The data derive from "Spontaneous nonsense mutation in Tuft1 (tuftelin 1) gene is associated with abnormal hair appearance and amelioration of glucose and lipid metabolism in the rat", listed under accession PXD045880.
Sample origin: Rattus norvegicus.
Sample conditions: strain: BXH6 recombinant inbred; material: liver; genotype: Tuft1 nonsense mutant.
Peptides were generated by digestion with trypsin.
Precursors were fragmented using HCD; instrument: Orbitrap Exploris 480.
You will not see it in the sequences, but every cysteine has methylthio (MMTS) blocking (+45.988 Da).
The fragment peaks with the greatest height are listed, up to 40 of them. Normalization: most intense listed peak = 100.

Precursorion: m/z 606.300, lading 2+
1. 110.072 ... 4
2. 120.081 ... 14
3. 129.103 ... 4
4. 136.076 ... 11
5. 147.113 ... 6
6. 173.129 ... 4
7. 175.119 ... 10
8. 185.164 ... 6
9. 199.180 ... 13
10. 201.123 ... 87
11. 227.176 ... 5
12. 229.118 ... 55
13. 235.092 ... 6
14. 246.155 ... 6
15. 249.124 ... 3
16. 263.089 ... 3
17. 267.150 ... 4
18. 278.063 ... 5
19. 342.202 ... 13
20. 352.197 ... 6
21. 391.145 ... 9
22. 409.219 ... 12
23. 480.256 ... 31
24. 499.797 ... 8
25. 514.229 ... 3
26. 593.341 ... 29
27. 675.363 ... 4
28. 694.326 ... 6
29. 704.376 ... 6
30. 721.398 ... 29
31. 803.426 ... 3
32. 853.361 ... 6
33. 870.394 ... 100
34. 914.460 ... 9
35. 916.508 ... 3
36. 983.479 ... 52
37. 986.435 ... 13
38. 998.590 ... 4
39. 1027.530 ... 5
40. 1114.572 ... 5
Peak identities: [(175.119, "y1"), (246.155, "y2"), (409.219, "y3"), (480.256, "y4"), (593.341, "y5"), (721.398, "y6"), (870.394, "y7"), (983.479, "y8"), (229.118, "b2"), (342.202, "b3"), (704.376, "y6-NH3"), (853.361, "y7-NH3"), (201.123, "a2"), (199.180, "int. II-CO"), (227.176, "int. II"), (235.092, "int. IC-CO"), (263.089, "int. IC"), (278.063, "int. CQ"), (391.145, "int. ICQ"), (136.076, "imm. Y")]
Match: DIICQIAYAR (prob. 99%)
Modifications: only the fixed ones | Molecular formula: C52H86N14O15S2 | Calculated monoisotopic mass: 1210.5839 Da | Precursor neutral mass: 1210.585 Da | Residues whose order the peaks leave open: D1-I2